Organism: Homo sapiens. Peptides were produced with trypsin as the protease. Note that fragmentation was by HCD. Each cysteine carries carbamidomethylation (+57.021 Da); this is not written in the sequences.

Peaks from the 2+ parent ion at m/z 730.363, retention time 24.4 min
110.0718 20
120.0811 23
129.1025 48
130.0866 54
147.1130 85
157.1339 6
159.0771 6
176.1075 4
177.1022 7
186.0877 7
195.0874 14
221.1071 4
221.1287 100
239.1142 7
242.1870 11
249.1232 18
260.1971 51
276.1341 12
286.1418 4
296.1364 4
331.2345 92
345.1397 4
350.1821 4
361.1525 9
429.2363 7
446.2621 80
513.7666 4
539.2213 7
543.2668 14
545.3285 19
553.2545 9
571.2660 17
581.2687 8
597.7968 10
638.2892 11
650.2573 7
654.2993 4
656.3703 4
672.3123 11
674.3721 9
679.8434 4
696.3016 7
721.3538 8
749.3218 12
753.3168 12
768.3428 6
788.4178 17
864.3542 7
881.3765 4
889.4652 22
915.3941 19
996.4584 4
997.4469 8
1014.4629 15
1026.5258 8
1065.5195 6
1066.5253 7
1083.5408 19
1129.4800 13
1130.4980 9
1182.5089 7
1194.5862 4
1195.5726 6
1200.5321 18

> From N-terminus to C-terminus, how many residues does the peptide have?
Length: 13 residues.

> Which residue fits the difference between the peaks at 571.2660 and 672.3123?
Observed difference: 101.0463. Matching residue: threonine (T). Residue mass: 101.0477.

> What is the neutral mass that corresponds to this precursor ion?
Applying (m/z − 1.00728) × 2 yields 1458.711 Da.

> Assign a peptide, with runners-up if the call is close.
TFQGHTNEVN[Deamidated]AIK, high, 99%

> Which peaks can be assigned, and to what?
* 110.0718 = imm H
* 120.0811 = imm F
* 129.1025 = y1-H2O
* 130.0866 = y1-NH3
* 147.1130 = y1
* 186.0877 = QG internal
* 195.0874 = GH internal
* 221.1287 = a2
* 239.1142 = HT internal
* 242.1870 = y2-H2O
* 249.1232 = b2
* 260.1971 = y2
* 276.1341 = FQ internal
* 286.1418 = VN[Deamidated]A internal
* 296.1364 = GHT internal
* 331.2345 = y3
* 345.1397 = TNE internal
* 429.2363 = y4-NH3
* 446.2621 = y4
* 513.7666 = y9++
* 543.2668 = a5
* 545.3285 = y5
* 553.2545 = b5-H2O
* 571.2660 = b5
* 597.7968 = y11-NH3++
* 654.2993 = b6-H2O
* 656.3703 = y6-H2O
* 672.3123 = b6
* 674.3721 = y6
* 679.8434 = y12++
* 721.3538 = prec-H2O++
* 768.3428 = b7-H2O
* 788.4178 = y7
* 889.4652 = y8
* 915.3941 = b8
* 996.4584 = b9-H2O
* 997.4469 = b9-NH3
* 1014.4629 = b9
* 1026.5258 = y9
* 1065.5195 = y10-H2O
* 1066.5253 = y10-NH3
* 1083.5408 = y10
* 1129.4800 = b10
* 1182.5089 = b11-H2O
* 1194.5862 = y11-NH3
* 1200.5321 = b11

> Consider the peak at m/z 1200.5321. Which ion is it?
Ion b11 is the peak at m/z 1200.5321: the first 11 residues (TFQGHTNEVNA), charge 1+.

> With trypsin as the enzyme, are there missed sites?
No missed cleavages.

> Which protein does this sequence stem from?
F-box-like/WD repeat-containing protein TBL1Y (TBL1Y, Q9BQ87), residues 354 to 366 (other genes whose proteins hold it: 2).